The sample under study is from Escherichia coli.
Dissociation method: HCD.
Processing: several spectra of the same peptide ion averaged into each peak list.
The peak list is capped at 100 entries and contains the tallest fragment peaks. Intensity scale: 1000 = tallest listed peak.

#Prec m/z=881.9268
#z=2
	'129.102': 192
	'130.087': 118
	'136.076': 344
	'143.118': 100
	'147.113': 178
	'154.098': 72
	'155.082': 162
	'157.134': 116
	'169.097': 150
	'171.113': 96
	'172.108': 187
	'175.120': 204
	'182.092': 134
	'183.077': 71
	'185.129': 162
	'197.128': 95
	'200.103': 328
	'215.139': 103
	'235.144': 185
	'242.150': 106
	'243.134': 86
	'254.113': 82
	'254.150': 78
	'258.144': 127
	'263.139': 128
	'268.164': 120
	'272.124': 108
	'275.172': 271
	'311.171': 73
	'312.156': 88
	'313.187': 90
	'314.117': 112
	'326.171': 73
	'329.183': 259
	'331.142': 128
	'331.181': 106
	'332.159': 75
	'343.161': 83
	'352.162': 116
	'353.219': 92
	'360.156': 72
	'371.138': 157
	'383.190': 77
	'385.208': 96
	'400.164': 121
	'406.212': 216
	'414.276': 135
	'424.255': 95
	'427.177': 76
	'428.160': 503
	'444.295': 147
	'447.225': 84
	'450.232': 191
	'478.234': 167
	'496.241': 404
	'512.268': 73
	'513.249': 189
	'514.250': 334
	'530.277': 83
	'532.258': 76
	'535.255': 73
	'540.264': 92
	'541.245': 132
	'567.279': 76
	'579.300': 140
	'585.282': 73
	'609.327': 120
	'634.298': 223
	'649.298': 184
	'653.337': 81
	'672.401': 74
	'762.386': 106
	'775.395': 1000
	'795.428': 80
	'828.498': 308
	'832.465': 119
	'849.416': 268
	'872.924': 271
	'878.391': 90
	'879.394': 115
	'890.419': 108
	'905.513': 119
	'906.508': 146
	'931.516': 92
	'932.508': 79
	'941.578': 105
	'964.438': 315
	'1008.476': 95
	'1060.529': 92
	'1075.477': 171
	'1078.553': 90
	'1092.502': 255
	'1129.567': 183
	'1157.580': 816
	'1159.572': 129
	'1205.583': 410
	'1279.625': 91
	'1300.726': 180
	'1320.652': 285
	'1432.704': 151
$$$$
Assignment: QAMGGILQDSINEMGAK
Certainty: 99%
Chemical formula: C72H123N21O26S2
Theoretical neutral mass: 1761.8390 Da
Matched intensity: 32%
Protein: Uncharacterized protein YggN (yggN, P0ADS9)
Organism: Escherichia coli
Residues whose order the peaks leave open: Q1-A2, G4-I6, G15-A16
Interpreted peaks: 129.10 -> y1-H2O | 130.09 -> y1-NH3 | 147.11 -> y1 | 172.11 -> a2 | 182.09 -> b2-H2O | 183.08 -> b2-NH3 | 200.10 -> b2 | 258.14 -> y3-NH3 | 275.17 -> y3 | 314.12 -> b3-NH3 | 331.14 -> b3 | 371.14 -> b4-NH3 | 406.21 -> y4 | 427.18 -> b5-H2O | 428.16 -> b5-NH3 | 535.26 -> y5 | 540.26 -> b6-H2O | 541.25 -> b6-NH3 | 649.30 -> y6 | 762.39 -> y7 | 849.42 -> y8 | 872.92 -> parent-H2O²⁺ | 964.44 -> y9 | 1075.48 -> y10-NH3 | 1092.50 -> y10 | 1205.58 -> y11 | 1432.70 -> y14